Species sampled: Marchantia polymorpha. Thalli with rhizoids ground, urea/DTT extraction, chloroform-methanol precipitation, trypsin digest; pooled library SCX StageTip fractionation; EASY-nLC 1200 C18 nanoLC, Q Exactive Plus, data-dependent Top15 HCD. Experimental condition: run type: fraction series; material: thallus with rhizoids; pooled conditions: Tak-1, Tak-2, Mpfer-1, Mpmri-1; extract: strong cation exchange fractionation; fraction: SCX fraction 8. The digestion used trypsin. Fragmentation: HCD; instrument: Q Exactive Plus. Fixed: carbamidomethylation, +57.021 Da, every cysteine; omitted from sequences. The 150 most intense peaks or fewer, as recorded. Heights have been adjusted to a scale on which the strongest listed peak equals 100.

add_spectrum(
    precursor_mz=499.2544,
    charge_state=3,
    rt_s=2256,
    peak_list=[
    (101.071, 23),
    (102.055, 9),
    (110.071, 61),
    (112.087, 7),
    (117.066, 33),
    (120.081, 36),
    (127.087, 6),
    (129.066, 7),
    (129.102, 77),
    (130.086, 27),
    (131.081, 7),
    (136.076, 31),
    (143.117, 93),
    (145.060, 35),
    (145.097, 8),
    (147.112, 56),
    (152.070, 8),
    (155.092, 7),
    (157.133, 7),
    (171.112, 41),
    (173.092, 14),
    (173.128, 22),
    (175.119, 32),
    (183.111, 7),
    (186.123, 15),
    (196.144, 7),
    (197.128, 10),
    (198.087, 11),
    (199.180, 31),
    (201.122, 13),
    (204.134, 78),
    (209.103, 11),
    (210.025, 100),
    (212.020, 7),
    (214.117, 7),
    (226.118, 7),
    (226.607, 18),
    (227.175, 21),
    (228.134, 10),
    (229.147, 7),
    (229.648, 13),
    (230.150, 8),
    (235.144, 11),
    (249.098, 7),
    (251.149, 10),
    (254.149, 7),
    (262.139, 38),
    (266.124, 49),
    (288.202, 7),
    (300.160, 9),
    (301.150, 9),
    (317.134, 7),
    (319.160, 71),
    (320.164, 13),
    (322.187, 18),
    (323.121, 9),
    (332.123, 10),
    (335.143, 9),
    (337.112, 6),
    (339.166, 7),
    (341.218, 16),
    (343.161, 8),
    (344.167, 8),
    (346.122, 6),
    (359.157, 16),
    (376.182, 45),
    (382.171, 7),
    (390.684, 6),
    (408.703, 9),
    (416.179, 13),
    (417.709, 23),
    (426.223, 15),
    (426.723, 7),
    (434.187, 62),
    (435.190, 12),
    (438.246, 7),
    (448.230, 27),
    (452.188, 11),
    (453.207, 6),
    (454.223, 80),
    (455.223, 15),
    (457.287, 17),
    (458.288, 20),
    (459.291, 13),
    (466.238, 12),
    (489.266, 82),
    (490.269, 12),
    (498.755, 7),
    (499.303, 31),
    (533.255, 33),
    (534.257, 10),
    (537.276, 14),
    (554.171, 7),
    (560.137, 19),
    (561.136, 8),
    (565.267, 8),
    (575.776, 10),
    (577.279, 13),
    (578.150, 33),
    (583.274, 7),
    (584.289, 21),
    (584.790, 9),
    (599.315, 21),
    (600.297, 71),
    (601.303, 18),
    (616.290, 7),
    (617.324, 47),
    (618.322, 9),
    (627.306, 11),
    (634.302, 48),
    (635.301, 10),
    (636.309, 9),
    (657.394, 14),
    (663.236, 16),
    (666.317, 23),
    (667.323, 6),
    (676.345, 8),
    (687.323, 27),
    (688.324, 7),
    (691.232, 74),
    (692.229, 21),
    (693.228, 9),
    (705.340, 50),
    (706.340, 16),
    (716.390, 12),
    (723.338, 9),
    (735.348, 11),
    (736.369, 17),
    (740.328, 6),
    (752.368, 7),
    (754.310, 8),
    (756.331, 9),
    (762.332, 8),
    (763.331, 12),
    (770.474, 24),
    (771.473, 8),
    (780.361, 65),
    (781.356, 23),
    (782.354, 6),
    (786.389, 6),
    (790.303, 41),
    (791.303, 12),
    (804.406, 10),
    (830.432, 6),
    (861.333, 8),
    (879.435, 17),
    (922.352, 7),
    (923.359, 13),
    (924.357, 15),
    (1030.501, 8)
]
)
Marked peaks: y4 489.27; y1-18 129.10; y5-17 600.30; b8 780.36; H immonium 110.07; y1 147.11; y5 617.32; y3 376.18; y2 262.14; b2 145.06; a2 117.07; b5-18 448.23; y1-17 130.09; Q immonium 101.07; b7 666.32; y5-18 599.32; y10^2 584.29; internal ALH 322.19; y5-17 isotope 601.30; b9 879.44; y3-17 359.16; internal VQL 341.22; b6 537.28; y6 716.39; b8-17 763.33; y4 isotope 490.27; b5 466.24; b3-18 198.09; internal HAEN 452.19; y10-17^2 575.78; E immonium 102.06; y5 isotope 618.32; y5-18^2 300.16; y10^2 isotope 584.79; y12^2 676.35; internal ENV 343.16; a5 438.25; a8 752.37; b8-17^2 382.17; b7 isotope 667.32; y7 830.43; b8^2 390.68
ID: GSALHAENVQLNDK, secure
Modifications: none
Monoisotopic mass: 1494.7427 Da
Intensity explained: 34%
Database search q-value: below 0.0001
Residues whose order the peaks leave open: G1-S2, A3-L4